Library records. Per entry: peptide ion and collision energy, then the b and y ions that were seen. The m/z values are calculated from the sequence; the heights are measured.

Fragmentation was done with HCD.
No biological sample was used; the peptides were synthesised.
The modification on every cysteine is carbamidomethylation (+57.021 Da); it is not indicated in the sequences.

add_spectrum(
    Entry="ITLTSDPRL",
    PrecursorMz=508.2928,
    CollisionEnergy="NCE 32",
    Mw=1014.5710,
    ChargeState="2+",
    msms=[(215.14, 18.99, "b2"), (385.26, 100.00, "y3"), (442.75, 1.00, "b8 2+"), (587.31, 7.00, "y5"), (688.36, 22.00, "y6"), (801.45, 26.00, "y7"), (884.48, 2.00, "b8"), (902.49, 15.00, "y8")]
)

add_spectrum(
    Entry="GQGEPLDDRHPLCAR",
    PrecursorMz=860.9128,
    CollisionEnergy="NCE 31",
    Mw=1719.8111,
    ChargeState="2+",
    msms=[(175.12, 18.99, "y1"), (186.09, 9.00, "b2"), (243.11, 7.00, "b3"), (246.16, 7.00, "y2"), (372.15, 6.00, "b4"), (406.19, 3.00, "y3"), (455.25, 60.99, "y7 2+"), (512.76, 100.00, "y8 2+"), (519.27, 2.00, "y4"), (553.25, 2.00, "b10 2+"), (570.27, 6.00, "y9 2+"), (616.32, 26.00, "y5"), (658.32, 4.00, "b12 2+"), (675.34, 71.00, "y11 2+"), (697.32, 10.00, "b7"), (738.34, 4.00, "b13 2+"), (753.38, 25.00, "y6"), (768.37, 8.00, "y13 2+"), (773.86, 2.00, "b14 2+"), (812.34, 9.00, "b8"), (832.40, 1.00, "y14 2+"), (909.48, 16.00, "y7"), (968.44, 11.00, "b9"), (1024.51, 10.00, "y8"), (1105.50, 9.00, "b10"), (1315.64, 3.00, "b12"), (1349.67, 1.00, "y11"), (1546.71, 4.00, "b14")]
)

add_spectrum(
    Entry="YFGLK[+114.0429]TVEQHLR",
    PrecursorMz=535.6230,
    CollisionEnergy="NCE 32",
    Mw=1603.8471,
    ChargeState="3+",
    msms=[(175.12, 68.99, "y1"), (288.20, 39.99, "y2"), (311.14, 18.99, "b2"), (368.16, 14.00, "b3"), (425.26, 36.01, "y3"), (553.32, 38.99, "y4"), (562.81, 52.98, "y8 2+"), (619.35, 27.00, "y9 2+"), (647.86, 87.01, "y10 2+"), (682.36, 75.00, "y5"), (721.40, 52.98, "y11 2+"), (781.43, 40.99, "y6"), (882.48, 100.00, "y7"), (1124.62, 11.00, "y8")]
)

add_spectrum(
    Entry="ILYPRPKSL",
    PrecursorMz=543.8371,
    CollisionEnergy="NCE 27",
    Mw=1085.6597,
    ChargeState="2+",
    msms=[(132.10, 3.00, "y1"), (219.13, 7.00, "y2"), (227.18, 60.01, "b2"), (349.22, 5.00, "y6 2+"), (390.24, 7.00, "b3"), (430.75, 47.00, "y7 2+"), (444.28, 2.00, "y4"), (478.29, 4.00, "b8 2+"), (487.29, 16.00, "b4"), (600.38, 2.00, "y5"), (643.39, 3.00, "b5"), (697.44, 98.00, "y6"), (860.50, 100.00, "y7"), (868.54, 9.00, "b7"), (955.57, 1.00, "b8"), (973.58, 24.00, "y8")]
)

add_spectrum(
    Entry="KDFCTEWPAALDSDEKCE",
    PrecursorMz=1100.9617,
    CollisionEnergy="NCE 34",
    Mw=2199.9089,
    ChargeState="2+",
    msms=[(244.13, 35.85, "b2"), (308.09, 100.00, "y2"), (391.20, 37.74, "b3"), (436.19, 94.38, "y3"), (551.23, 22.65, "b4"), (565.23, 49.08, "y4"), (568.25, 3.78, "b9 2+"), (603.77, 3.78, "b10 2+"), (652.28, 24.54, "b5"), (660.31, 3.78, "b11 2+"), (680.26, 18.87, "y5"), (710.81, 1.89, "y12 2+"), (767.29, 54.75, "y6"), (775.33, 3.78, "y13 2+"), (781.32, 67.97, "b6"), (882.31, 35.85, "y7"), (967.40, 94.38, "b7"), (995.40, 26.43, "y8"), (1027.44, 3.78, "b17 2+"), (1064.45, 7.55, "b8"), (1066.44, 28.32, "y9"), (1135.49, 15.10, "b9"), (1137.47, 13.21, "y10"), (1206.52, 16.99, "b10"), (1234.53, 98.16, "y11"), (1319.61, 9.44, "b11"), (1420.60, 11.32, "y12"), (1434.64, 3.78, "b12")]
)

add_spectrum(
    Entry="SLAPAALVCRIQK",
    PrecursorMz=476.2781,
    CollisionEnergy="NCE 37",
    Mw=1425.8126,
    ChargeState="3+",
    msms=[(147.11, 12.00, "y1"), (201.12, 100.00, "b2"), (272.16, 10.00, "b3"), (275.17, 5.00, "y2"), (388.26, 4.00, "y3"), (402.23, 8.00, "y6 2+"), (458.77, 9.00, "y7 2+"), (494.29, 17.00, "y8 2+"), (529.81, 20.00, "y9 2+"), (544.36, 9.00, "y4"), (578.34, 25.00, "y10 2+"), (613.86, 9.00, "y11 2+"), (704.39, 54.98, "y5"), (803.46, 74.02, "y6"), (916.54, 50.98, "y7"), (987.58, 60.99, "y8"), (1058.61, 52.00, "y9"), (1155.67, 2.00, "y10")]
)

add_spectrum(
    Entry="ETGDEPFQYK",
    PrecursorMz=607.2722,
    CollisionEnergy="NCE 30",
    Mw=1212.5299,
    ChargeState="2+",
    msms=[(147.11, 25.27, "y1"), (231.10, 10.53, "b2"), (310.18, 31.57, "y2"), (341.68, 7.37, "y5 2+"), (403.15, 3.16, "b4"), (438.23, 11.58, "y3"), (542.75, 4.21, "y9 2+"), (585.30, 13.68, "y4"), (682.36, 100.00, "y5"), (811.40, 16.85, "y6"), (926.43, 9.47, "y7"), (983.45, 35.79, "y8")]
)

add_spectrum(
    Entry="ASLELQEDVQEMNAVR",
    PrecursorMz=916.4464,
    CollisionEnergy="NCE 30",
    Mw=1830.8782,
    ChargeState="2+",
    msms=[(159.08, 4.50, "b2"), (175.12, 21.35, "y1"), (272.16, 14.61, "b3"), (274.19, 12.36, "y2"), (345.22, 12.36, "y3"), (401.20, 58.45, "b4"), (459.27, 25.85, "y4"), (514.29, 21.35, "b5"), (590.31, 29.22, "y5"), (642.35, 4.50, "b6"), (716.35, 3.37, "y12 2+"), (719.35, 33.72, "y6"), (771.39, 6.74, "b7"), (847.41, 69.68, "y7"), (886.42, 5.62, "b8"), (946.48, 50.59, "y8"), (1061.50, 67.43, "y9"), (1190.55, 100.00, "y10"), (1318.61, 77.54, "y11"), (1431.69, 40.45, "y12"), (1560.73, 5.62, "y13")]
)

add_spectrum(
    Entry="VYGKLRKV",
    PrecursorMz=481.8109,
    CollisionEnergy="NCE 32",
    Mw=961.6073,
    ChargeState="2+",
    msms=[(246.18, 2.00, "y2"), (263.14, 8.00, "b2"), (320.16, 2.00, "b3"), (322.23, 3.00, "y5 2+"), (350.75, 23.00, "y6 2+"), (402.28, 5.00, "y3"), (423.27, 4.00, "b7 2+"), (432.28, 74.02, "y7 2+"), (515.37, 18.01, "y4"), (643.46, 7.00, "y5"), (700.48, 100.00, "y6"), (717.44, 1.00, "b6"), (863.55, 29.00, "y7")]
)